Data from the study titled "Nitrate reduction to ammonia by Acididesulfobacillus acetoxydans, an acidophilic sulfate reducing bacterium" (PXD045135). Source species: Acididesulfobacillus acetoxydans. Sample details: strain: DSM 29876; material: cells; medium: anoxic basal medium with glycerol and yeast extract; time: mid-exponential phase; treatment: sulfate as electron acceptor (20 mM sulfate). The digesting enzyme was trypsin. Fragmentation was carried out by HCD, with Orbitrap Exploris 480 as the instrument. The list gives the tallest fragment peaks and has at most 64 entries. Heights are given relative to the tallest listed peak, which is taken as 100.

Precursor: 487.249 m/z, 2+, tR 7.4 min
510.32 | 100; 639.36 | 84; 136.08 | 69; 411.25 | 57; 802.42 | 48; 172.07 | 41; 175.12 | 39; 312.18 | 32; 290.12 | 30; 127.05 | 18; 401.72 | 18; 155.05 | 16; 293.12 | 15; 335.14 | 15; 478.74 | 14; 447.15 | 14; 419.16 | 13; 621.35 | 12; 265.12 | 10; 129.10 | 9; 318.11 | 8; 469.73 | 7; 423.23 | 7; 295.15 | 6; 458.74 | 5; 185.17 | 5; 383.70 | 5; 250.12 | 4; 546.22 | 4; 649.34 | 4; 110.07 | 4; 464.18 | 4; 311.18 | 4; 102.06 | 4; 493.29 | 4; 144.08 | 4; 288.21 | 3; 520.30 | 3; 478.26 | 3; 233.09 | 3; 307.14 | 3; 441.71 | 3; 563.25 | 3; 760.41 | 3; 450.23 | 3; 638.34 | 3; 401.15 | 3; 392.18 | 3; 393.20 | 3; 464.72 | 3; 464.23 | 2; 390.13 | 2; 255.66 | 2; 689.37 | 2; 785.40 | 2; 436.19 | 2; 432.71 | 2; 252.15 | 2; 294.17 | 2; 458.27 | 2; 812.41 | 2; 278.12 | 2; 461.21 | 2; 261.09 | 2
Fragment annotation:
y1 +R	175.12
y2 +H	312.18
y3 +V	411.25
y4 +V	510.32
y4++	255.66
y5 +E	639.36
y6 +Y	802.42
y6++	401.72
y7++ +N	458.74
b2 +GN	172.07
b3 +Y	335.14
b4 +E	464.18
b5 +V	563.25
y2-H2O	294.17
y2-NH3	295.15
y4-NH3	493.29
y5-H2O	621.35
y5-H2O++	311.18
y6-NH3	785.40
y6-NH3++	393.20
y7-NH3++	450.23
b2-NH3	155.05
b3-NH3	318.11
b4-NH3	447.15
a2	144.08
a3	307.14
a4	436.19
precursor-NH3++	478.74
internal-NY-CO	250.12
internal-YE-CO	265.12
internal-NY	278.12
internal-YE	293.12
internal-YEV	392.18
immonium E	102.06
immonium H	110.07
immonium Y	136.08
Rank 1: GNYEVVHR - 99%
Mods: none
Chemical formula: C42H64N14O13
Monoisotopic mass: 972.4777 Da
Explained intensity: 81%
Backbone bonds with an ion: 7 of 7
Source protein: Aldehyde ferredoxin oxidoreductase (DEACI_1412, A0A8S0WN67)
Protein's organism: Acididesulfobacillus acetoxydans
Neutral mass: 972.483 Da
Order not shown by the fragments: none